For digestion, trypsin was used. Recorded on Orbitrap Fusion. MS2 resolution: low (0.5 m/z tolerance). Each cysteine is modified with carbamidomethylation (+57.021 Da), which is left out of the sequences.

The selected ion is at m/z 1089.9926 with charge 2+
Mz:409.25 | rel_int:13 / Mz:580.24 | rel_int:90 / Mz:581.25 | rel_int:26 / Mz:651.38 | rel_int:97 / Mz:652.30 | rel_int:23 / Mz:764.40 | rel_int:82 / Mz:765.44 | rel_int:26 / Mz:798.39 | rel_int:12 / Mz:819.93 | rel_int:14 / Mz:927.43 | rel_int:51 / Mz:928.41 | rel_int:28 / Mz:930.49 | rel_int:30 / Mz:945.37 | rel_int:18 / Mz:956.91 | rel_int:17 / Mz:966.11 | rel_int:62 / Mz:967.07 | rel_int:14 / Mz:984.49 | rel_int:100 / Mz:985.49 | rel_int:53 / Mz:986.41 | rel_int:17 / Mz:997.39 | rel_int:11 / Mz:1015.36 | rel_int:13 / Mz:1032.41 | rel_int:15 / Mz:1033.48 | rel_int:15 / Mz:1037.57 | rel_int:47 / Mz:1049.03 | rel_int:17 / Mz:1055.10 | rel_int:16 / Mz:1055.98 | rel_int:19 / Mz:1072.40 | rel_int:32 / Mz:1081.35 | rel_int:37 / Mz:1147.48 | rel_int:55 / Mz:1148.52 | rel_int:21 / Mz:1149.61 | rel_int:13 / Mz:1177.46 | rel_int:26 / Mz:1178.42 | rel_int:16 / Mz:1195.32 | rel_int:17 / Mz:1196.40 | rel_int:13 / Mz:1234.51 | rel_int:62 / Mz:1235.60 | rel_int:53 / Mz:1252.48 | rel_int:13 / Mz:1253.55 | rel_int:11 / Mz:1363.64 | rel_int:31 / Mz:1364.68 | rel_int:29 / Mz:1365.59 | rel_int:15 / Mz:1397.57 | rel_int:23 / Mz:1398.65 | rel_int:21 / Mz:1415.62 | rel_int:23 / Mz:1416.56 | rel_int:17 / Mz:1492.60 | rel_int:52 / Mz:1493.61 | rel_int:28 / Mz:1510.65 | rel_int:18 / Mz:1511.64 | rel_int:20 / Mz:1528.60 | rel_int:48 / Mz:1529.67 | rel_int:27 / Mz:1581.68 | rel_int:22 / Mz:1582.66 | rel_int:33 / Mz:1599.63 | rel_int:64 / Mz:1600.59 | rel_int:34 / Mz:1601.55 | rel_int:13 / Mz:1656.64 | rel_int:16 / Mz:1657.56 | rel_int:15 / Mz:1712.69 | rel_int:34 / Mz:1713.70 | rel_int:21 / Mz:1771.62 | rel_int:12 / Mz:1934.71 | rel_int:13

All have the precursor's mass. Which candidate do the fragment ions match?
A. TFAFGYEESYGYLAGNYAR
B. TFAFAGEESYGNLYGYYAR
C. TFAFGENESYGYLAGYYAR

Answer: A, TFAFGYEESYGYLAGNYAR. How many b and y ions does each candidate match? 21 for A, 4 for B and 6 for C.

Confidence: almost certain
Peak labels:
ion	m/z
y3	409.25
y5	580.24
y6	651.38
y7	764.40
y8	927.43
y9	984.49
y10	1147.48
y11	1234.51
y12	1363.64
y13	1492.60
y15	1712.69
y16²⁺	930.49
y17²⁺	966.11
b8	945.37
b9	1032.41
b10	1195.32
b11	1252.48
b12	1415.62
b13	1528.60
b14	1599.63
b15	1656.64
y17-H2O²⁺	956.91
b7-H2O	798.39
b10-H2O	1177.46
b12-H2O	1397.57
b13-H2O	1510.65
b14-H2O	1581.68
parent-H2O²⁺	1081.35
y5 M+1	581.25
y6 M+1	652.30
y7 M+1	765.44
y8 M+1	928.41
y9 M+1	985.49
y10 M+1	1148.52
b10-H2O M+1	1178.42
b10 M+1	1196.40
y11 M+1	1235.60
b11 M+1	1253.55
y12 M+1	1364.68
b12-H2O M+1	1398.65
b12 M+1	1416.56
y13 M+1	1493.61
b13 M+1	1529.67
b14 M+1	1600.59
b15 M+1	1657.56
y15 M+1	1713.70